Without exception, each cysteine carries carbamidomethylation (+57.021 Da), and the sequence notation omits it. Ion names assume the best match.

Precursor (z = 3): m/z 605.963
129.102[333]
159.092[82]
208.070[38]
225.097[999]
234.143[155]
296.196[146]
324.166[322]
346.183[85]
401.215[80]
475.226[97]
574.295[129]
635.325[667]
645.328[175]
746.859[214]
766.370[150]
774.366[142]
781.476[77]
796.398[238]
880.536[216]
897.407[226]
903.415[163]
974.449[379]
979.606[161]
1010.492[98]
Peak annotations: imm(W) at 159.09, b2 at 225.10, b3 at 324.17, y3 at 346.18, y4 at 475.23, y5 at 574.30, y6 at 645.33, y13 2+ at 746.86, y7 at 774.37, y14 2+ at 796.40, y8 at 903.42, y9 at 974.45
Top candidate: SHVFGWKAEEAVENGR - confident
Modified residues: none | Bond coverage: 9 of 15 | Protein match: Cysteine desulfurase IscS (iscS, Q88PK8) | Neutral mass: 1814.867 Da | Residues whose order the peaks leave open: S1-H2, F4-K7, N14-R16

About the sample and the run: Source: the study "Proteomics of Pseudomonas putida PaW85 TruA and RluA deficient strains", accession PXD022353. Material from Pseudomonas putida KT2440 was analysed. The enzyme used for digestion was trypsin. The instrument in this experiment was LTQ Orbitrap XL.